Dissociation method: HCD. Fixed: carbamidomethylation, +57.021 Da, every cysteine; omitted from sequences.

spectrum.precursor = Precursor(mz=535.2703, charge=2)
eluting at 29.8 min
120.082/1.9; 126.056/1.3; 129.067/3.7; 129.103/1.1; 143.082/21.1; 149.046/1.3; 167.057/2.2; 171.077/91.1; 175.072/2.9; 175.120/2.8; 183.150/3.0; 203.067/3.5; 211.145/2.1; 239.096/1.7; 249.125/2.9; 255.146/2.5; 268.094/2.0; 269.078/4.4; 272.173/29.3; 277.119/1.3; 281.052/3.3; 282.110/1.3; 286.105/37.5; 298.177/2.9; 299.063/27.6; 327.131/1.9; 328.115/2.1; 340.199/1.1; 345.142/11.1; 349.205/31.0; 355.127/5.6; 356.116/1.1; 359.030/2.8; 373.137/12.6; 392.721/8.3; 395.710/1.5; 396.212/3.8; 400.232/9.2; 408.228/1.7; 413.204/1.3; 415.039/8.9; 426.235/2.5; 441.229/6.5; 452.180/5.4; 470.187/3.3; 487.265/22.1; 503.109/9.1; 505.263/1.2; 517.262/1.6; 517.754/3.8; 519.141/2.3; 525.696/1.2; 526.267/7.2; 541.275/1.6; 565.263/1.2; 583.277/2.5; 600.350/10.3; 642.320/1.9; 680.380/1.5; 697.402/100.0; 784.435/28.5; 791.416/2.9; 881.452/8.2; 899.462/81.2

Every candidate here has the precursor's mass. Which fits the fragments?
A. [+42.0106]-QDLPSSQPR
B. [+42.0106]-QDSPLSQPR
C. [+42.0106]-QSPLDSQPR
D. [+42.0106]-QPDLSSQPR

(B)

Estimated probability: 0.99
Interpreted peaks: 143.082 -> a1+; 171.077 -> b1+; 175.072 -> internal DS-CO; 175.120 -> y1+; 183.150 -> internal PL-CO; 203.067 -> internal DS; 211.145 -> internal PL; 255.146 -> y2-NH3+; 268.094 -> b2-H2O+; 269.078 -> b2-NH3+; 272.173 -> y2+; 286.105 -> b2+; 298.177 -> internal SPL; 340.199 -> y6-H2O++; 345.142 -> a3+; 349.205 -> y6++; 355.127 -> b3-H2O+; 373.137 -> b3+; 392.721 -> y7++; 400.232 -> y3+; 413.204 -> internal DSPL; 426.235 -> internal PLSQ; 441.229 -> y8-H2O++; 452.180 -> b4-H2O+; 470.187 -> b4+; 487.265 -> y4+; 526.267 -> prec-H2O++; 565.263 -> b5-H2O+; 583.277 -> b5+; 600.350 -> y5+; 680.380 -> y6-NH3+; 697.402 -> y6+; 784.435 -> y7+; 881.452 -> y8-H2O+; 899.462 -> y8+